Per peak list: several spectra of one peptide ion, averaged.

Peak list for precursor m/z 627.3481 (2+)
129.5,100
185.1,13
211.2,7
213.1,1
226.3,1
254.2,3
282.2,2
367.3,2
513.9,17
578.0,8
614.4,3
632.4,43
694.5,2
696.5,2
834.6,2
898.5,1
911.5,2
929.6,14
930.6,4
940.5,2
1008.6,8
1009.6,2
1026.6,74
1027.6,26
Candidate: VKPSPLPDSWK
Conf.: very high, 99%
Could also be: none
Molecular formula: C59H92N14O16 | Matched intensity: 61% | Bond coverage: 5 of 10
Peak identities: {"b2-NH3": 211.2, "y9++": 513.9, "y10++": 578.0, "y5-H2O": 614.4, "y5": 632.4, "b8": 834.6, "y8-H2O": 911.5, "y8": 929.6, "y8 13C": 930.6, "y9-H2O": 1008.6, "y9": 1026.6, "y9 13C": 1027.6}

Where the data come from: In terms of species, the sample is from Zea mays. Fragmented by HCD. Fragment m/z values are accurate only to about 0.5.